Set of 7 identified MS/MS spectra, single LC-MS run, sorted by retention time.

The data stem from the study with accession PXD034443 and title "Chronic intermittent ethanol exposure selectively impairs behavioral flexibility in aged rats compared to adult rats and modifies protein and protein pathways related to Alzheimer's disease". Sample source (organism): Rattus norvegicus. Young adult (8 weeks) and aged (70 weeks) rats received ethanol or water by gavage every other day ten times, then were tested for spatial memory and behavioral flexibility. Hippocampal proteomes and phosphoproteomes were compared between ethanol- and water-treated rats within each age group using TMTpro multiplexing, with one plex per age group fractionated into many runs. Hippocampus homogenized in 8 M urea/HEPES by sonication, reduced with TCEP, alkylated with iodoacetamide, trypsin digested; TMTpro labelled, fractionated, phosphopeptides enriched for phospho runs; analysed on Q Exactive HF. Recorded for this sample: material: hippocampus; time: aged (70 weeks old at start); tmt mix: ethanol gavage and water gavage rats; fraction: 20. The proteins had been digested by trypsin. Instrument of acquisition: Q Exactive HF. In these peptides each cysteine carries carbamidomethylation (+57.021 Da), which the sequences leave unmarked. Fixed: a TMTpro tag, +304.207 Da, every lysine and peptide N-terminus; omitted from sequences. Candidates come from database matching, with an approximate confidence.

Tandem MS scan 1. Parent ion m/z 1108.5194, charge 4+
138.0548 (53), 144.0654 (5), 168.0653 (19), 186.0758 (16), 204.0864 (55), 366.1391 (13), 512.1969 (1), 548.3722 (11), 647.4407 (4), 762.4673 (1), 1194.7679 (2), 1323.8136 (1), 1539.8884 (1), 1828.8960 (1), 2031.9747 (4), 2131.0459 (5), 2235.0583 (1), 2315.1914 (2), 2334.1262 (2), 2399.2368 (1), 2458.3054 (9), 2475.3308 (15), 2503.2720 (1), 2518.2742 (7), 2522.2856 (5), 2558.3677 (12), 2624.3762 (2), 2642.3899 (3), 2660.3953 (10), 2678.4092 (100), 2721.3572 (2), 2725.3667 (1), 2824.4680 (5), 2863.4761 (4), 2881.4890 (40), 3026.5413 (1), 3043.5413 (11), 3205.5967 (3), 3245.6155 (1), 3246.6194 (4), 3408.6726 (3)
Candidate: GSCVNNSEEKDVPK, glycosylated (about 1956 Da of glycan, composition uncertain)
Chance of being right: 0.90
Alternatives: none in contention
Precursor neutral mass: 4430.048 Da
Fragment ions: oxonium HexNAc fragment (138.0548), oxonium HexNAc fragment (144.0654), oxonium HexNAc-2H2O (168.0653), oxonium HexNAc-H2O (186.0758), oxonium HexNAc (204.0864), oxonium HexHexNAc (366.1391), oxonium HexHexNAcFuc (512.1969), y2 (548.3722), y3 (647.4407), y4 (762.4673), y5 (1194.7679), y6 (1323.8136), y8 (1539.8884), b11 (1828.8960), Y0 (2475.3308), Y1 (2678.4092), Y1+Fuc (2824.4680), Y2 (2881.4890), Y3 (3043.5413), Y4 (3205.5967)

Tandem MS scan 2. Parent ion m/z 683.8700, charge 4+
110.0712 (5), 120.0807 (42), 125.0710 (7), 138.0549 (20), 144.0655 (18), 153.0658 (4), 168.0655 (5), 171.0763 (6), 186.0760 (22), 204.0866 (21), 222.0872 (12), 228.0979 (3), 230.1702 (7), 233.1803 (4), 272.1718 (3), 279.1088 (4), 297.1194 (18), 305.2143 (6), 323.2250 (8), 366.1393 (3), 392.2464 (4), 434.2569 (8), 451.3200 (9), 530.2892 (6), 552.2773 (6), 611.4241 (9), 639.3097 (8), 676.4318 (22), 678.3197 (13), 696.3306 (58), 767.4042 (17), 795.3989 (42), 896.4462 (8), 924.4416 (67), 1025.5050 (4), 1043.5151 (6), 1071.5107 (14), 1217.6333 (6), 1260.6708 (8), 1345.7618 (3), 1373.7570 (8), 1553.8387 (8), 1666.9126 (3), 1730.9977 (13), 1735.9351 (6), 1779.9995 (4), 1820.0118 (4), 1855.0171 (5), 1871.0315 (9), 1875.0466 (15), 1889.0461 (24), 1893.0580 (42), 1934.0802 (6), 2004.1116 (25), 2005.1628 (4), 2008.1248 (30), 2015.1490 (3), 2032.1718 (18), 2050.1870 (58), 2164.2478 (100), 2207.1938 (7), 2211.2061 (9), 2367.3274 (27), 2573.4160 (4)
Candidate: EPSEKTTGDIILPR with O-linked sugar of composition HexNAc2Hex1 (+568.212 Da) (unlocalised)
Chance of being right: 0.90
Alternatives: none in contention
Precursor neutral mass: 2731.451 Da
Fragment ions: oxonium HexNAc fragment (138.0549), oxonium HexNAc fragment (144.0655), oxonium HexNAc-2H2O (168.0655), oxonium HexNAc-H2O (186.0760), oxonium HexNAc (204.0866), y2 (272.1718), tag ion (305.2143), oxonium HexHexNAc (366.1393), b1 (434.2569), y5 (611.4241), b9 (1553.8387), b10 (1666.9126), y13 (1730.9977), b11 (1779.9995), Y0 (2164.2478), Y1 (2367.3274)

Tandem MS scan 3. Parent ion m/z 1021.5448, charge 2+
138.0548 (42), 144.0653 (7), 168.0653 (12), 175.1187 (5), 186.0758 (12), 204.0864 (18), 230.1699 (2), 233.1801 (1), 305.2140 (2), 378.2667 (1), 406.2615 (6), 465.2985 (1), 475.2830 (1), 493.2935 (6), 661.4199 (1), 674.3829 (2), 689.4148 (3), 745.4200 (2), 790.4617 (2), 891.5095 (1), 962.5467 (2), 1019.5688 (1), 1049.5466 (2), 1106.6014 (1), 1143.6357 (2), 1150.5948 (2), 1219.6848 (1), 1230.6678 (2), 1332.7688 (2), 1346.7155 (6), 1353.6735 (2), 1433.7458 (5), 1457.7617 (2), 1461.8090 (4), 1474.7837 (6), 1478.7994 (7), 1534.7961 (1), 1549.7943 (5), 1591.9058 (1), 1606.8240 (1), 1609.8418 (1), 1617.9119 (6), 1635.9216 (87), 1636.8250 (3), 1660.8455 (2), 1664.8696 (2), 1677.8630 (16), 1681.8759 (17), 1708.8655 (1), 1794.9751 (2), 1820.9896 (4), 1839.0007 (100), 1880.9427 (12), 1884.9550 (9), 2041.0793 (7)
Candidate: TSPVTTAGSLLER with O-linked sugar of composition HexNAc2 (+406.159 Da) (unlocalised)
Chance of being right: 0.90
Alternatives: none in contention
Precursor neutral mass: 2041.075 Da
Fragment ions: oxonium HexNAc fragment (138.0548), oxonium HexNAc fragment (144.0653), oxonium HexNAc-2H2O (168.0653), y1 (175.1187), oxonium HexNAc-H2O (186.0758), oxonium HexNAc (204.0864), tag ion (305.2140), a1 (378.2667), b1 (406.2615), a2 (465.2985), b2-H2O (475.2830), b2 (493.2935), a4 (661.4199), y6 (674.3829), b4 (689.4148), y7 (745.4200), b5 (790.4617), b6 (891.5095), b7 (962.5467), b8 (1019.5688), b9 (1106.6014), y11 (1143.6357), b10 (1219.6848), y12 (1230.6678), b11 (1332.7688), b12 (1461.8090), Y0 (1635.9216), Y1 (1839.0007)

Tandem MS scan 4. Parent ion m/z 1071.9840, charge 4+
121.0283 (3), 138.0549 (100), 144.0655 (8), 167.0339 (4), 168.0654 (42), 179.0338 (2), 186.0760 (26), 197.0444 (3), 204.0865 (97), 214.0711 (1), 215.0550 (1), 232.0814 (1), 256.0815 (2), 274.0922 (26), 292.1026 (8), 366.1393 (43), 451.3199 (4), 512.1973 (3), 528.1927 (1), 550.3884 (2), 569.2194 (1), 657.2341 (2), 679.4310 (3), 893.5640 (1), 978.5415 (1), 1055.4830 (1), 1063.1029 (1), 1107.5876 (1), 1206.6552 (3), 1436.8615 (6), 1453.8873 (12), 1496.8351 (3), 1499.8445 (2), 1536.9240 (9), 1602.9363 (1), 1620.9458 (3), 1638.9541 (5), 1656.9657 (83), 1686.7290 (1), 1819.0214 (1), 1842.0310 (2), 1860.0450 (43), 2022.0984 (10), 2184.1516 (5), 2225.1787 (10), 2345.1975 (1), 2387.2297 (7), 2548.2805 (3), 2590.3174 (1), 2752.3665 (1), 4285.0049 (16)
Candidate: AN[+2831.0259]ATIEVK
Chance of being right: 0.90
Alternatives: none in contention
Modifications: an N-glycan of composition HexNAc7Hex6Fuc1NeuAc1 on N2 | Protein: Neuroplastin (Nptn, P97546) | Location: 227-234 | Precursor neutral mass: 4283.907 Da
Fragment ions: oxonium HexNAc fragment (138.0549), oxonium HexNAc fragment (144.0655), oxonium HexNAc-2H2O (168.0654), oxonium HexNAc-H2O (186.0760), oxonium HexNAc (204.0865), oxonium NeuAc-H2O (274.0922), oxonium NeuAc (292.1026), oxonium HexHexNAc (366.1393), y1 (451.3199), oxonium HexHexNAcFuc (512.1973), oxonium Hex2HexNAc (528.1927), y2 (550.3884), oxonium HexHexNAcNeuAc (657.2341), y3 (679.4310), y5 (893.5640), Y0 (1453.8873), Y1 (1656.9657), Y2 (1860.0450), Y3 (2022.0984), Y4 (2184.1516)

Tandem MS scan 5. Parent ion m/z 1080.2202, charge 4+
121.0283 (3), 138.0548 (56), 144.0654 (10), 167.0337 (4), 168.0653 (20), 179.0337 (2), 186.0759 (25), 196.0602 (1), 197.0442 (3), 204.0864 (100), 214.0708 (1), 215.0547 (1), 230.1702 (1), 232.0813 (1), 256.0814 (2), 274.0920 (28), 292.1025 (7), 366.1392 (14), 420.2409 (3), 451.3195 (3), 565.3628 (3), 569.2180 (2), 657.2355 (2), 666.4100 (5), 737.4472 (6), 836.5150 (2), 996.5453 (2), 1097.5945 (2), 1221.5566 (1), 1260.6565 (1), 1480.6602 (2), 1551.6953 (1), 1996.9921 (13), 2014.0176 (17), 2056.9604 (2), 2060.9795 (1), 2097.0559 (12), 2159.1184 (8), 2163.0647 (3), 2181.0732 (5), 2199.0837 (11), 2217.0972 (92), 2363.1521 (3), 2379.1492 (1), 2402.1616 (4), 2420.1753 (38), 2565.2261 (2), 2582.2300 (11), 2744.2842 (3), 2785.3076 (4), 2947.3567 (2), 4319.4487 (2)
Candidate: DYGN[+2303.8409]YTCVATNK
Chance of being right: 0.90
Alternatives: none in contention
Modifications: an N-glycan of composition HexNAc6Hex4Fuc1NeuAc1 on N4 | Protein: Opioid-binding protein/cell adhesion molecule (Opcml, P32736) | Location: 290-301 | Precursor neutral mass: 4316.852 Da
Fragment ions: oxonium HexNAc fragment (138.0548), oxonium HexNAc fragment (144.0654), oxonium HexNAc-2H2O (168.0653), oxonium HexNAc-H2O (186.0759), oxonium HexNAc (204.0864), oxonium NeuAc-H2O (274.0920), oxonium NeuAc (292.1025), oxonium HexHexNAc (366.1392), b1 (420.2409), y1 (451.3195), y2 (565.3628), oxonium HexHexNAcNeuAc (657.2355), y3 (666.4100), y4 (737.4472), y5 (836.5150), y6 (996.5453), y7 (1097.5945), y8 (1260.6565), Y0 (2014.0176), Y1 (2217.0972), Y1+Fuc (2363.1521), Y2 (2420.1753), Y3 (2582.2300), Y4 (2744.2842)

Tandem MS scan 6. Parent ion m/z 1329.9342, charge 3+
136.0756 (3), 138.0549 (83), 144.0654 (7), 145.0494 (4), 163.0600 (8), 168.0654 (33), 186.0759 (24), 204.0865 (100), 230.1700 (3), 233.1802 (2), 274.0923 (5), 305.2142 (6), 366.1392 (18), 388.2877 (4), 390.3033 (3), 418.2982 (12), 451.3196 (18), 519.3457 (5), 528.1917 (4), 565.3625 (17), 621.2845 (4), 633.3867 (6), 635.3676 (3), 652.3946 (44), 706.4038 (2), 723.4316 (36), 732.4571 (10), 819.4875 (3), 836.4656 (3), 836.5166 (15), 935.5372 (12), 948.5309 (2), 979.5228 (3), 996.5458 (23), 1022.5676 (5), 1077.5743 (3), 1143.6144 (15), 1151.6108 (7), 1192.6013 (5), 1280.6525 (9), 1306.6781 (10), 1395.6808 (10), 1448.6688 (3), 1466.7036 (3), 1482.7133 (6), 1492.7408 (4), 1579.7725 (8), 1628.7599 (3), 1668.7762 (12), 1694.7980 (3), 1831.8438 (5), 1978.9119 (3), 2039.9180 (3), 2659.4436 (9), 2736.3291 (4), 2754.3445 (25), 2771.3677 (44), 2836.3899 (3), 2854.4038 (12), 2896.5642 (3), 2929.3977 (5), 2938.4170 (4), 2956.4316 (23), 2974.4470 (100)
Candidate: ITNVSEEDSGEYFCLASNK carrying about 1216 Da of N-glycan of unsettled composition
Chance of being right: 0.90
Alternatives: none in contention
Precursor neutral mass: 3986.781 Da
Fragment ions: imm(Y) (136.0756), oxonium HexNAc fragment (138.0549), oxonium HexNAc fragment (144.0654), oxonium HexNAc-2H2O (168.0654), oxonium HexNAc-H2O (186.0759), oxonium HexNAc (204.0865), tag ion (305.2142), oxonium HexHexNAc (366.1392), a1 (390.3033), b1 (418.2982), y1 (451.3196), b2 (519.3457), oxonium Hex2HexNAc (528.1917), y2 (565.3625), b3 (633.3867), y3-NH3 (635.3676), y3 (652.3946), y4-NH3 (706.4038), y4 (723.4316), b4 (732.4571), b5 (819.4875), y5 (836.5166), b6 (948.5309), y6-NH3 (979.5228), y6 (996.5458), b7 (1077.5743), y7 (1143.6144), b8 (1192.6013), y8 (1306.6781), b11-NH3 (1448.6688), y10 (1492.7408), y11 (1579.7725), b12 (1628.7599), y12 (1694.7980), y15 (2039.9180), Y0 (2771.3677), Y1 (2974.4470)

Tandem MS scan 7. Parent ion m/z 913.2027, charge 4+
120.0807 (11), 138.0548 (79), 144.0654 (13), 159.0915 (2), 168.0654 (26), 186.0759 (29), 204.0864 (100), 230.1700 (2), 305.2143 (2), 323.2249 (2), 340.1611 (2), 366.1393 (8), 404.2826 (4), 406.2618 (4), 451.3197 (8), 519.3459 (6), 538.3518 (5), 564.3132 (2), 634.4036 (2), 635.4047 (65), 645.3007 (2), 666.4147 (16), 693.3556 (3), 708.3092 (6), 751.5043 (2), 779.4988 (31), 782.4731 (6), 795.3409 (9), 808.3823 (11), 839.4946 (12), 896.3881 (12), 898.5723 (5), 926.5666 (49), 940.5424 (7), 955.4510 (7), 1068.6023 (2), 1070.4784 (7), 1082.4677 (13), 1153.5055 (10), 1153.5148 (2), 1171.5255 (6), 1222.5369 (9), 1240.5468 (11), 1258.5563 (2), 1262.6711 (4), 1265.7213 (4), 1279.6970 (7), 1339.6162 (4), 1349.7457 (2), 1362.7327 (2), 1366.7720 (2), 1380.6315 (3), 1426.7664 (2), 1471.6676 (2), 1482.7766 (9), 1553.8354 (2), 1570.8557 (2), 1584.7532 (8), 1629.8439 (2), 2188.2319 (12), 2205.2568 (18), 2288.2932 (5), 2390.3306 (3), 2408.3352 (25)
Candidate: TLFLFPNQTGFPSK plus an N-glycan near 1445 Da; its composition is open
Chance of being right: 0.90
Alternatives: none in contention
Precursor neutral mass: 3648.782 Da
Fragment ions: imm(F) (120.0807), oxonium HexNAc fragment (138.0548), oxonium HexNAc fragment (144.0654), oxonium HexNAc-2H2O (168.0654), oxonium HexNAc-H2O (186.0759), oxonium HexNAc (204.0864), tag ion (305.2143), internal PNQ (340.1611), oxonium HexHexNAc (366.1393), b1 (406.2618), y1 (451.3197), b2 (519.3459), y2 (538.3518), y3 (635.4047), internal PNQTGF (645.3007), b3 (666.4147), a4 (751.5043), b4 (779.4988), y4 (782.4731), y5 (839.4946), a5 (898.5723), b5 (926.5666), y6 (940.5424), y7 (1068.6023), y9-NH3 (1262.6711), b8 (1265.7213), y9 (1279.6970), b9-NH3 (1349.7457), b9 (1366.7720), y10 (1426.7664), b11-NH3 (1553.8354), b11 (1570.8557), Y0 (2205.2568), Y1 (2408.3352)